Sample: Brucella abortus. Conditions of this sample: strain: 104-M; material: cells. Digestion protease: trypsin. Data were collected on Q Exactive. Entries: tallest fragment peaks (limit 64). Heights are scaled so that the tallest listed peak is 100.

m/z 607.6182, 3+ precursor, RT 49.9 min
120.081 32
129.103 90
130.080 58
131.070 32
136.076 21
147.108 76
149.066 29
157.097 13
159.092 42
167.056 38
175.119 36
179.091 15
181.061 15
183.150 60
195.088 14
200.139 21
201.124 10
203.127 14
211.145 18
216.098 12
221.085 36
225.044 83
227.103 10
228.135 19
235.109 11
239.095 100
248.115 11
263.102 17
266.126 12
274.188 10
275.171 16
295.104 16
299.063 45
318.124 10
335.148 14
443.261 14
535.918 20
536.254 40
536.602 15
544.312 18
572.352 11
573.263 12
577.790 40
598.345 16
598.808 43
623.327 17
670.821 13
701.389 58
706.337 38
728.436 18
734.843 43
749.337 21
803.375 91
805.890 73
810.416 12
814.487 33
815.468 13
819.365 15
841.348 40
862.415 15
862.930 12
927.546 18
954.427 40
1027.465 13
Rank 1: SQHGAWSILC(+57.02)DTPAGAK plus a sodium ion in place of a proton (+21.982 Da), site not determined
Est. probability: 90%
Source protein: Invasion associated locus B family protein (BruAb1_0488, Q57EQ1) | Species: Brucella abortus | Observed mass: 1819.833 Da
Marked peaks:
120.081 32 ?
129.103 90 y1-H2O
130.080 58 ?
131.070 32 ?
136.076 21 ?
147.108 76 ?
149.066 29 ?
157.097 13 ?
159.092 42 imm W
167.056 38 ?
175.119 36 ?
179.091 15 ?
181.061 15 ?
183.150 60 ?
195.088 14 ?
200.139 21 y2-H2O
201.124 10 y2-NH3
203.127 14 ?
211.145 18 ?
216.098 12 b2
221.085 36 ?
225.044 83 ?
227.103 10 ?
228.135 19 ?
235.109 11 ?
239.095 100 ?
248.115 11 ?
263.102 17 ?
266.126 12 internal HGA
274.188 10 ?
275.171 16 y3
295.104 16 ?
299.063 45 ?
318.124 10 ?
335.148 14 b3-H2O
443.261 14 y5
535.918 20 y15^3
536.254 40 ?
536.602 15 ?
544.312 18 y6
572.352 11 ?
573.263 12 ?
577.790 40 ?
598.345 16 ?
598.808 43 ?
623.327 17 ?
670.821 13 y12^2
701.389 58 ?
706.337 38 y13^2
728.436 18 ?
734.843 43 y14^2
749.337 21 ?
803.375 91 y15^2
805.890 73 ?
810.416 12 ?
814.487 33 ?
815.468 13 ?
819.365 15 ?
841.348 40 y8
862.415 15 ?
862.930 12 ?
927.546 18 ?
954.427 40 y9
1027.465 13 ?